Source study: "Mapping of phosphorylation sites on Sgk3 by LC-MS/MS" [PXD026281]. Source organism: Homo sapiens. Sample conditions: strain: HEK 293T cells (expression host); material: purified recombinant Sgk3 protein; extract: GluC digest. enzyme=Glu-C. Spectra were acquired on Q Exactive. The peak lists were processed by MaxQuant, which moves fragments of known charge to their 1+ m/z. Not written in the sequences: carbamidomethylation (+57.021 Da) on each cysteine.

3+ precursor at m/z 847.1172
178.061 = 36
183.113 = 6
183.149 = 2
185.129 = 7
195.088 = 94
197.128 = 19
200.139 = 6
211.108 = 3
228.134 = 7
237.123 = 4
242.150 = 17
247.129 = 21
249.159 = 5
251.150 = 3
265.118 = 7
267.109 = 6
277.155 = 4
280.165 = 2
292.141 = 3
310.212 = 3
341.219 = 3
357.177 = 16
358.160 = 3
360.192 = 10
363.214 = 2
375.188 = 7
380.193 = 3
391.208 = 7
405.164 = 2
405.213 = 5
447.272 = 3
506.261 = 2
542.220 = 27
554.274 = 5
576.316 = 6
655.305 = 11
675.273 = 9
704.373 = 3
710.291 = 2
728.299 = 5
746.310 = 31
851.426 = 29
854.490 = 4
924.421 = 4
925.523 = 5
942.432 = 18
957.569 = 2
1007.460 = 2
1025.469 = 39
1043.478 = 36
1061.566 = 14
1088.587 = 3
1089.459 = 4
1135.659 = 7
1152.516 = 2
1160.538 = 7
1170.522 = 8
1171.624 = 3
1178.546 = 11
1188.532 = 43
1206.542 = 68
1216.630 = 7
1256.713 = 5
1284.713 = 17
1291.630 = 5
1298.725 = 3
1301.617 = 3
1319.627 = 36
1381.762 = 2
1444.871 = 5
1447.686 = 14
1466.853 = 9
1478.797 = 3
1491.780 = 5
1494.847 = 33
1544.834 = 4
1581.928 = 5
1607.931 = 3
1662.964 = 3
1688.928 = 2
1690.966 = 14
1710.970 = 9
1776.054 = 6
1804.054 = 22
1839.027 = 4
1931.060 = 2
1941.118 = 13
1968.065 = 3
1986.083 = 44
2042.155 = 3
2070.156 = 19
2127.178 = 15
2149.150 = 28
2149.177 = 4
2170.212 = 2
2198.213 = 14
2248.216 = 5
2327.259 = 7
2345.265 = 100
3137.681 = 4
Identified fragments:
195.088 → b2
292.141 → b3
310.212 → int(IPV)
360.192 → int(PVY)
363.214 → a4
380.193 → int(LHE)
391.208 → b4
405.164 → y4
447.272 → int(PVLH)
542.220 → y5
554.274 → b5
576.316 → int(PVLHE)
655.305 → y6
851.426 → y8
1061.566 → y10
1478.797 → b13
1491.780 → y14
1688.928 → b15
1968.065 → y18-18
1986.083 → y18
2149.150 → y19
2248.216 → y20
2327.259 → y21-18
2345.265 → y21
Possible sequences:
* GHPVYPQLRPGYIPIPVLHEGAE (0.90)
PTMs: none | Chemical formula: C119H179N31O31 | Share of listed intensity explained: 34% | Bonds covered: 10 of 22 | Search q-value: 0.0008 | From protein: BAG family molecular chaperone regulator 3 (BAG3, O95817) | Residues: 82-104